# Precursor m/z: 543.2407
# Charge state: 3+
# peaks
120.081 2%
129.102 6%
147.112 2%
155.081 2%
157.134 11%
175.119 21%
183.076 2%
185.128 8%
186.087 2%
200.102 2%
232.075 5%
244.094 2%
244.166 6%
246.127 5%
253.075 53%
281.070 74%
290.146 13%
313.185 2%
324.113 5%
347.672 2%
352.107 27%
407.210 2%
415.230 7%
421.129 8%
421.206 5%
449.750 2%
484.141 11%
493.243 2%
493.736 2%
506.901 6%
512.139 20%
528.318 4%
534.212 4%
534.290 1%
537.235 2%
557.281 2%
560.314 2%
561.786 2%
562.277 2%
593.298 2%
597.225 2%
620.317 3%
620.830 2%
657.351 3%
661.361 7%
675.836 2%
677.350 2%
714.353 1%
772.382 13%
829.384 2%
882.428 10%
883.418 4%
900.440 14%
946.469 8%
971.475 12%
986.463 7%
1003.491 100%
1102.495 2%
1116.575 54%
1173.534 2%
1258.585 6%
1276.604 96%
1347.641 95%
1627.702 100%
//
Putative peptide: C[Pyro-carbamidomethyl]HAC[Carbamidomethyl]IGGTNVREDR (favoured)
Precursor neutral mass: 1626.700 Da
Peak annotations: {"175.119": "y1", "290.146": "y2", "946.469": "y8", "1003.491": "y9", "1116.575": "y10", "1276.604": "y11", "1347.641": "y12", "281.070": "b2", "352.107": "b3", "512.139": "b4", "557.281": "y4-H2O", "986.463": "y9-NH3", "493.243": "y9-H2O++", "493.736": "y9-NH3++", "1258.585": "y11-H2O", "253.075": "a2", "324.113": "a3", "484.141": "a4", "537.235": "prec-H2O+++", "1627.702": "prec", "232.075": "internal AC[Carbamidomethyl]"}

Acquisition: Sample source (organism): Nematostella vectensis. Digested with trypsin. The mass spectrometer was Q Exactive. Note that fragments of known charge are reported as if singly charged.